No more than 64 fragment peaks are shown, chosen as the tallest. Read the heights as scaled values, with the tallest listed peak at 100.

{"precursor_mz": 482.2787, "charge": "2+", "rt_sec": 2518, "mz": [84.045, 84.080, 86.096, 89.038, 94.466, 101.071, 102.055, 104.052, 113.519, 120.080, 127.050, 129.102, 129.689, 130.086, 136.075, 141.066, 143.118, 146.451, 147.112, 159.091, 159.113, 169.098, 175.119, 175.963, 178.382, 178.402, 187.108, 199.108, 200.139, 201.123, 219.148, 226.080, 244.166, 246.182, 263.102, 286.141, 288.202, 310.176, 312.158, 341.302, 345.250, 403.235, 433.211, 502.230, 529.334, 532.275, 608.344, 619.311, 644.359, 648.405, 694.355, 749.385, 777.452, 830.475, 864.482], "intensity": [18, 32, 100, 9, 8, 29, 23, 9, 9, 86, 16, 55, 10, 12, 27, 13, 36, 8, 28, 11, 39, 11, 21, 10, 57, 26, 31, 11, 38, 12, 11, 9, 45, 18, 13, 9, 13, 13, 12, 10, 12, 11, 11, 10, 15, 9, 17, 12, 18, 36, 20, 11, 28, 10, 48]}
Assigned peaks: 147.112 [y1 +K], 246.182 [y2 +V], 345.250 [y3 +V], 648.405 [y6 +GVF], 777.452 [y7 +E], 864.482 [y8 +S], 187.108 [b2 +VS], 619.311 [b6], 129.102 [y1-H2O], 130.086 [y1-NH3], 169.098 [b2-H2O], 159.113 [a2], 286.141 [int. EGV], 403.235 [int. GVFV], 433.211 [int. EGVF], 84.045 [imm(E-H2O)], 84.080 [imm(K-NH3)], 102.055 [imm(E)], 120.080 [imm(F)]
Rank 1: VSEGVFVVK
Confidence: very strong
Also possible: -
Modifications: none | Formula: C45H74N10O13 | Error: -0.9 ppm | Share of listed intensity explained: 43% | Source protein: Lysosomal alpha-mannosidase (MAN2B1, O00754) | Position in protein: 530-538 | Precursor neutral mass: 962.543 Da

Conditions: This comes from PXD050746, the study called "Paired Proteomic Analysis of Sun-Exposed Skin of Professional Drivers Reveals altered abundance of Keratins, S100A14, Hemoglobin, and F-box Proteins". The sample analysed here came from Homo sapiens. Recorded for this sample: material: facial skin (microdermabrasion sample). Protease for the digest: trypsin. Instrument: Orbitrap Fusion Lumos; fragmentation: HCD.